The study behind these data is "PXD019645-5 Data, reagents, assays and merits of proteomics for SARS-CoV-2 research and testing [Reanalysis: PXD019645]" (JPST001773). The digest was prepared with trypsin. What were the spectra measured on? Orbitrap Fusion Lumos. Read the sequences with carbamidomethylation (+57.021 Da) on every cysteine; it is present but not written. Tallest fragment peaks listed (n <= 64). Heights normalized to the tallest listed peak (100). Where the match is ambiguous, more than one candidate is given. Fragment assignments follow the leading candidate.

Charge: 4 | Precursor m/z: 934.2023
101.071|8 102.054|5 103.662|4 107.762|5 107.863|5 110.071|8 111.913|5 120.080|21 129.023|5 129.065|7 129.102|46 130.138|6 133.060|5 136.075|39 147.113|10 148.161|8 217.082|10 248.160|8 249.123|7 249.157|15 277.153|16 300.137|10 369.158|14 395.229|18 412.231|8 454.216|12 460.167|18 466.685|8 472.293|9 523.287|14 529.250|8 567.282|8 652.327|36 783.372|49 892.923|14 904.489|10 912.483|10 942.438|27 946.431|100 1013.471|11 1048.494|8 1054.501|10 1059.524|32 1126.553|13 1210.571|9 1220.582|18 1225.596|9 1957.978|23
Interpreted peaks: 147.113: y1 +K, 248.160: y2 +T, 395.229: y3 +F, 523.287: y4 +Q, 652.327: y5 +E, 783.372: y6 +M, 946.431: y7 +Y, 1059.524: y8 +L, 277.153: b2 +YL, 454.216: b8^2, 1054.501: b9 +F, 1957.978: b18, 129.102: y1-H2O, 249.157: a2, 217.082: internal-TD, 249.123: internal-FT, 101.071: imm Q, 102.054: imm E, 110.071: imm H, 120.080: imm F, 136.075: imm Y
Proposed sequence: YLKPSGNM(ox)FPTIGDVHLAPFTDEQLYMEQFTK (fairly high, 90%)
Molecular formula: C171H253N39O51S2 | Bond coverage: 12 of 31